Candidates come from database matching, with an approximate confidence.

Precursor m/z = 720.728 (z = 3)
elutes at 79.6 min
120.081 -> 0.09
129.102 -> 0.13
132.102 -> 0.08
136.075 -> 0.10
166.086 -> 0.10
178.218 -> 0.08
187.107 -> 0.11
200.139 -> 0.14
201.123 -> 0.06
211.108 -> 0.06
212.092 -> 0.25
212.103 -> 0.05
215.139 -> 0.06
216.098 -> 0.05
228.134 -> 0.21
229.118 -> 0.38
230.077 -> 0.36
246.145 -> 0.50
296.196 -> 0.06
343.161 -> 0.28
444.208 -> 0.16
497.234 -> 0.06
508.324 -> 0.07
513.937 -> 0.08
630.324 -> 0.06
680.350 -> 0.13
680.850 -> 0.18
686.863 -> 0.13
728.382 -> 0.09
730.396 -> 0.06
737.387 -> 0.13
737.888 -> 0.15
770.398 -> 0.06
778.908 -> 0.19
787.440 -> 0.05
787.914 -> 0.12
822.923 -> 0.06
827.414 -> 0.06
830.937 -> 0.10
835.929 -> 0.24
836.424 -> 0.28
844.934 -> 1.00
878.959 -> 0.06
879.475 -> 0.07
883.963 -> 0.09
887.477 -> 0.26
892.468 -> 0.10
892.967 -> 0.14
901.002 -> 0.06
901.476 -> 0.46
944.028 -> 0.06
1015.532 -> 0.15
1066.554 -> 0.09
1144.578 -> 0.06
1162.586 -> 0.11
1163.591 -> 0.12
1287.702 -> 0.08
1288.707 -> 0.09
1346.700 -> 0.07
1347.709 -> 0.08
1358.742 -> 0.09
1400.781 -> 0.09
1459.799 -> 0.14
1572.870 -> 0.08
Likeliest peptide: NDITAKERFSPLTTNLINL, firm
Elemental formula: C95H158N26O31
Theoretical neutral mass: 2159.1586 Da
Share of listed intensity explained: 63%
Cleavages seen: 12 of 18
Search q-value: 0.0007
Source protein: ATP synthase peripheral stalk subunit OSCP, mitochondrial (ATP5PO, P48047)
Location: 93-111
Organism: Homo sapiens
Precursor neutral mass: 2159.162 Da
Stretches of unproven order: N1-D2, A5-S10
Explained peaks: y1 = 132.102, y2 = 246.145, b2 = 230.077, b3 = 343.161, b4 = 444.208, b10 = 1162.586, b11^2 = 630.324, b12^2 = 686.863, b13^2 = 737.387, b14^2 = 787.914, b15^2 = 844.934, b16^2 = 901.476, y2-18 = 228.134, y2-17 = 229.118, y16-17^2 = 901.002, b5-18 = 497.234, b10-18 = 1144.578, b13-18^2 = 728.382, b14-18^2 = 778.908, b15-18^2 = 835.929, b15-17^2 = 836.424, b16-18^2 = 892.468, b16-17^2 = 892.967, int(AK) = 200.139, int(IT) = 215.139, int(TN) = 216.098, immonium F = 120.081, b13^2 iso1 = 737.888, b10 iso1 = 1163.591

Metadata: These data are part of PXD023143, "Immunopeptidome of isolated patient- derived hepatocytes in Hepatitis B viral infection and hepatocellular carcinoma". organism=Homo sapiens. The workflow contained no protease digestion step. Spectra from Orbitrap Fusion Lumos, fragmentation method HCD.